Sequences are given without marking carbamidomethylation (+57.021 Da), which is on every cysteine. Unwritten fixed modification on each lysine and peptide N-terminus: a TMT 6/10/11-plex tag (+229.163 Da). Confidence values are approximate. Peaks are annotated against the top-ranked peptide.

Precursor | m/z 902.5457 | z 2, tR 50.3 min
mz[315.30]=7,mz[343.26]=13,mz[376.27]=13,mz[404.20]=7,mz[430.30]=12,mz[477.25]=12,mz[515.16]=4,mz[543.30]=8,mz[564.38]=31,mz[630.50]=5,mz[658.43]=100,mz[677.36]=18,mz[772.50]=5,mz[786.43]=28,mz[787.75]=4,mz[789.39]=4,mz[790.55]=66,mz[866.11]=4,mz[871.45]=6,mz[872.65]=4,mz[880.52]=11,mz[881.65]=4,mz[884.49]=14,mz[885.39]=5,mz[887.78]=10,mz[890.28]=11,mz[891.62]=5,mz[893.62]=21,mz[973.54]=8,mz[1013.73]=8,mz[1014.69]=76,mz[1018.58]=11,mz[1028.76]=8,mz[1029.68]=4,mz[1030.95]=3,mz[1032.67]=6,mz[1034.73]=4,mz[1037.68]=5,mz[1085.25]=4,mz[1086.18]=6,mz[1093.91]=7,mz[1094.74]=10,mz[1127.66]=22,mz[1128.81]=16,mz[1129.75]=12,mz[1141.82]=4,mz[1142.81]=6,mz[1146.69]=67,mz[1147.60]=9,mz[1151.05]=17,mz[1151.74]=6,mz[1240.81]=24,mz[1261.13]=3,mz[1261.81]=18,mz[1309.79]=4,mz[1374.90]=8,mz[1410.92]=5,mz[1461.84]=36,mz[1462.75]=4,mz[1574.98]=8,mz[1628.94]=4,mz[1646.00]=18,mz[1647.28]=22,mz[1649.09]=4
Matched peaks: {"315.30": "a(1)", "343.26": "b(1)", "376.27": "y(1)", "430.30": "b(2)", "477.25": "y(2)", "543.30": "b(3)", "564.38": "y(3)", "630.50": "a(4)", "658.43": "b(4)", "677.36": "y(4)", "772.50": "y(5)-H2O", "786.43": "b(5)", "790.55": "y(5)", "893.62": "precursor-H2O 2+", "1014.69": "b(7)", "1018.58": "y(7)", "1127.66": "b(8)", "1128.81": "b(8) iso1", "1146.69": "y(8)", "1147.60": "y(8) iso1", "1240.81": "b(9)", "1261.81": "y(9)", "1309.79": "b(10)-H2O", "1374.90": "y(10)", "1410.92": "b(11)-H2O", "1461.84": "y(11)", "1462.75": "y(11) iso1"}
Leading candidate: ISLDQIDLLSTK (confident, 99%)
Mods: only the fixed ones; Molecular formula: C75[13C]8H144N16[15N]2O25; Share of listed intensity explained: 70%; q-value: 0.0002; From protein: DNA primase large subunit (PRIM2, P49643); Residues: 271-282; Protein's organism: Homo sapiens

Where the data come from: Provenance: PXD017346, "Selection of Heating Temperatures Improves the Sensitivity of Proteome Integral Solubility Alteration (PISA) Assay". The sample was sourced from Homo sapiens. Conditions of this sample: material: cell line lysate. Digestion was done with trypsin. The fragmentation method was CID, and the measurements were made on Orbitrap Fusion. Low-resolution MS/MS; allow 0.5 m/z on fragment masses.